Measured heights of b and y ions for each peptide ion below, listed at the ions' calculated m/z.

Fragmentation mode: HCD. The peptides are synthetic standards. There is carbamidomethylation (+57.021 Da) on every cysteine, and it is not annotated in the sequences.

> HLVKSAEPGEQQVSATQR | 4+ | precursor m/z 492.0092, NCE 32
175.119 | 6 y1
202.616 | 1 y3²⁺
238.135 | 1 y4²⁺
251.150 | 14 b2
281.651 | 1 y5²⁺
303.178 | 2 y2
350.219 | 4 b3
383.216 | 6 b7²⁺
392.872 | 1 b11³⁺
404.225 | 12 y3
431.743 | 3 b8²⁺
435.558 | 1 b12³⁺
460.253 | 15 b9²⁺
475.262 | 16 y4
478.314 | 1 b4
524.775 | 34 b10²⁺
562.294 | 100 y5
588.804 | 24 b11²⁺
636.383 | 1 b6
652.833 | 13 b12²⁺
661.363 | 23 y6
765.425 | 16 b7
789.421 | 3 y7
919.500 | 2 b9
1048.542 | 3 b10
1176.601 | 2 b11

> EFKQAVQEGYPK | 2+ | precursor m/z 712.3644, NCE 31
147.113 | 8 y1
244.166 | 100 y2
277.118 | 4 b2
405.213 | 5 b3
407.229 | 8 y3
464.250 | 20 y4
510.261 | 1 y9²⁺
533.272 | 14 b4
574.309 | 48 y10²⁺
590.785 | 1 b10²⁺
593.293 | 17 y5
604.309 | 6 b5
647.843 | 15 y11²⁺
721.352 | 26 y6
820.420 | 35 y7
831.436 | 2 b7
891.457 | 72 y8
960.479 | 2 b8
1017.500 | 3 b9
1019.516 | 64 y9
1147.611 | 15 y10
1180.563 | 8 b10

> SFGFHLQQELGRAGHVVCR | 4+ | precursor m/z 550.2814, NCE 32
175.119 | 12 y1
235.108 | 15 b2
292.129 | 8 b3
335.150 | 4 y2
434.218 | 21 y3
461.242 | 6 y12³⁺
506.267 | 21 y9²⁺
533.286 | 19 y4
562.809 | 32 y10²⁺
587.309 | 56 y15³⁺
627.330 | 24 y11²⁺
636.332 | 8 y16³⁺
655.339 | 100 y17³⁺
691.359 | 33 y12²⁺
704.362 | 21 y18³⁺
755.389 | 56 y13²⁺
764.886 | 5 b14²⁺
811.931 | 55 y14²⁺
833.416 | 4 b15²⁺
880.460 | 13 y15²⁺

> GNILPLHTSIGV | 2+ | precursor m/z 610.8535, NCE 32
118.086 | 8 y1
172.072 | 84 b2
175.108 | 27 y2
285.156 | 100 b3
288.192 | 3 y3
398.240 | 8 b4
412.237 | 6 y8²⁺
468.779 | 2 y9²⁺
476.271 | 1 y5
552.314 | 1 b11²⁺
613.330 | 20 y6
726.414 | 4 y7
745.436 | 4 b7
823.467 | 91 y8
846.483 | 3 b8
933.515 | 9 b9
936.551 | 37 y9
1046.599 | 8 b10
1049.635 | 3 y10
1103.621 | 5 b11

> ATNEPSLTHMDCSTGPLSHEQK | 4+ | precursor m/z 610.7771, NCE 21
173.092 | 24 b2
275.171 | 1 y2
287.135 | 5 b3
416.178 | 17 b4
448.235 | 2 y8²⁺
576.587 | 3 y15³⁺
614.282 | 2 y16³⁺
622.290 | 2 y11²⁺
628.305 | 2 y5
643.293 | 2 y17³⁺
675.644 | 100 y18³⁺
718.658 | 11 y19³⁺
745.324 | 5 y13²⁺
756.672 | 43 y20³⁺
790.355 | 5 y21³⁺
813.854 | 2 y14²⁺
838.442 | 2 y7
864.377 | 2 y15²⁺
1012.962 | 11 y18²⁺

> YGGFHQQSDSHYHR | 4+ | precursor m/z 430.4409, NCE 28
175.119 | 10 y1
221.092 | 4 b2
238.124 | 1 y3²⁺
306.654 | 6 y4²⁺
312.178 | 6 y2
350.170 | 21 y5²⁺
432.194 | 15 y10³⁺
451.199 | 3 y7²⁺
475.241 | 15 y3
481.217 | 6 y11³⁺
500.224 | 18 y12³⁺
515.228 | 2 y8²⁺
519.231 | 100 y13³⁺
562.241 | 2 b5
579.258 | 5 y9²⁺
612.300 | 3 y4
647.787 | 8 y10²⁺
699.332 | 3 y5
901.391 | 3 y7

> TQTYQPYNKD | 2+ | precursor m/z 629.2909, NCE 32
134.045 | 1 y1
230.114 | 79 b2
262.140 | 16 y2
331.161 | 21 b3
376.183 | 21 y3
494.225 | 3 b4
539.246 | 6 y4
622.283 | 3 b5
636.299 | 100 y5
764.357 | 5 y6
927.421 | 12 y7
1028.468 | 39 y8
1156.527 | 1 y9

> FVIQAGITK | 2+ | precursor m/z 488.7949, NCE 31
147.113 | 4 y1
247.144 | 38 b2
248.160 | 11 y2
309.184 | 1 y6²⁺
360.228 | 2 b3
361.245 | 3 y3
365.727 | 6 y7²⁺
415.261 | 1 y8²⁺
418.266 | 11 y4
489.303 | 36 y5
616.345 | 1 b6
617.362 | 32 y6
730.446 | 100 y7
829.514 | 11 y8

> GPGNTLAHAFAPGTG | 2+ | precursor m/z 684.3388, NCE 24
155.081 | 5 b2
177.087 | 5 y2
212.103 | 1 b3
234.108 | 2 y3
326.146 | 3 b4
331.161 | 100 y4
402.198 | 16 y5
427.194 | 1 b5
483.743 | 1 b10²⁺
519.262 | 3 b11²⁺
540.278 | 1 b6
549.267 | 1 y6
567.788 | 6 b12²⁺
596.299 | 6 b13²⁺
611.315 | 3 b7
620.304 | 1 y7
646.823 | 16 b14²⁺
655.828 | 1 y14²⁺
748.374 | 4 b8
757.363 | 2 y8
819.411 | 4 b9
828.400 | 3 y9
941.484 | 2 y10
966.479 | 14 b10
1037.516 | 76 b11
1042.532 | 2 y11
1156.575 | 1 y12
1191.591 | 2 b13
1213.596 | 1 y13

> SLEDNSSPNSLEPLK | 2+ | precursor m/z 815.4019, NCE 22
147.113 | 16 y1
201.123 | 44 b2
330.166 | 20 b3
357.250 | 100 y3
445.193 | 14 b4
486.292 | 33 y4
559.236 | 15 b5
599.376 | 3 y5
646.268 | 21 b6
650.823 | 3 y12²⁺
686.408 | 5 y6
715.344 | 28 y13²⁺
733.300 | 11 b7
771.886 | 6 y14²⁺
897.504 | 89 y8
984.536 | 48 y9
1031.428 | 4 b10
1071.568 | 30 y10
1144.512 | 7 b11
1185.611 | 18 y11
1273.554 | 19 b12
1300.638 | 28 y12
1429.681 | 13 y13